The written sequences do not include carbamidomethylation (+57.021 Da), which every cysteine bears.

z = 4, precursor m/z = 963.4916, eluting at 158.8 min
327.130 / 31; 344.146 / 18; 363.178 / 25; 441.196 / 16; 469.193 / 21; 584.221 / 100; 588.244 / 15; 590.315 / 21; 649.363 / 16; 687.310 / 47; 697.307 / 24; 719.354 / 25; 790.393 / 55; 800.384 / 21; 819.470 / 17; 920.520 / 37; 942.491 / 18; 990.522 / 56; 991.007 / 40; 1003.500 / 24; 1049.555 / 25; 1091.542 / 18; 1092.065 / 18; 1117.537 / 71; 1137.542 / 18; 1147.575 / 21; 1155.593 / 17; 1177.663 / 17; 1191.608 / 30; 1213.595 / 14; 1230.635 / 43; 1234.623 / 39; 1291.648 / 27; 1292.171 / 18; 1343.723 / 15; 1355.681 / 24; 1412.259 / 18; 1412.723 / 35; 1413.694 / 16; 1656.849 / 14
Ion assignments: 327.130 -> internal PND, 588.244 -> internal PNDFN, 649.363 -> y5, 687.310 -> internal PNDFNV, 819.470 -> y7, 920.520 -> y8, 990.522 -> y17(2+), 1049.555 -> y9, 1091.542 -> y19(2+), 1155.593 -> y20(2+), 1177.663 -> y10, 1234.623 -> y22(2+), 1355.681 -> y24(2+)
Top hit: DLPNDFNVIIEISAQSDPVKYEADKETGLLFVDR
Reliability: 90%
Alternatives: none in contention
Mods: none; Formula: C172H268N42O58; Explained intensity: 32%; Bonds covered: 10 of 33; Species: Cupriavidus metallidurans; Precursor neutral mass: 3849.937 Da; Order not shown by the fragments: D1-I10, E11-I12, S13-A14, S16-D17, P18-D24, G28-L29, L30-R34

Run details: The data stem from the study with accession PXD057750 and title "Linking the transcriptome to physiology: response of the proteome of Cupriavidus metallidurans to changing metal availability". Species sampled: Cupriavidus metallidurans CH34. Sample details: medium: Tris-buffered mineral salt medium with sodium gluconate. Digested with trypsin. Instrument and fragmentation method: Orbitrap Exploris 480, HCD.